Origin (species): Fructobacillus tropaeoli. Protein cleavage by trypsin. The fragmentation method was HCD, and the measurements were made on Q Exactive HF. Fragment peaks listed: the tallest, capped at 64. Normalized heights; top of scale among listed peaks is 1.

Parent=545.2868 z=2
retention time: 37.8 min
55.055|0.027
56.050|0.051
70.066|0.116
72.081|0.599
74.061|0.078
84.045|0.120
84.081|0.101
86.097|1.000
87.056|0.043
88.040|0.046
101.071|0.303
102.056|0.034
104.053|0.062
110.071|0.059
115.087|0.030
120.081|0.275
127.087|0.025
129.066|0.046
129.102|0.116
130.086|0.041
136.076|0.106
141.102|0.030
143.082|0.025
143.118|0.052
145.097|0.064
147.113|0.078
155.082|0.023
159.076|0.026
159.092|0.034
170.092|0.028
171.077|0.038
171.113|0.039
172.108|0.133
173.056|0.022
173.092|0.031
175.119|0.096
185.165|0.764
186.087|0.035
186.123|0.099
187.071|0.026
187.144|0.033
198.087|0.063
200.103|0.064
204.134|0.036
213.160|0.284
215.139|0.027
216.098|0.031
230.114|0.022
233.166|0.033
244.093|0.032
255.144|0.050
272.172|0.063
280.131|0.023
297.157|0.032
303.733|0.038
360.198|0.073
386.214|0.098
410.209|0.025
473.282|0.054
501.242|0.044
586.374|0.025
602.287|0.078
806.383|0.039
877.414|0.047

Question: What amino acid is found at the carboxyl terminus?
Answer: The residue is arginine (R).

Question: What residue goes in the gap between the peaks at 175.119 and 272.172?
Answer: The gap equals 97.053 and corresponds to proline (P), which has a residue mass of 97.053.

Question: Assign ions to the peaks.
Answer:
mz,ion
86.097,immonium L/I
185.165,a(2)
72.081,immonium V
101.071,int(AG-CO)
213.160,b(2)
120.081,immonium F
70.066,immonium P
386.214,y(3)
175.119,y(1)
74.061,immonium T
602.287,y(5)
272.172,y(2)
143.118,int(VA-CO)
255.144,y(2)-NH3
877.414,y(8)
88.040,immonium D
129.066,int(AG)
501.242,y(4)
87.056,immonium N
806.383,y(7)
171.113,int(VA)

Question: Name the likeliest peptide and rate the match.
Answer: {"LVAGFTDNPR": "99%"}

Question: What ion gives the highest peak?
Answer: The ion observed at m/z 86.097 is immonium L/I. It represents the immonium ion of leucine or isoleucine.

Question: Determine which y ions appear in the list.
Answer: y1, y2, y3, y4, y5, y7 and y8.

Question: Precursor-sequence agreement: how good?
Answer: Theoretical m/z = 545.2880, thus error = -2.2 ppm.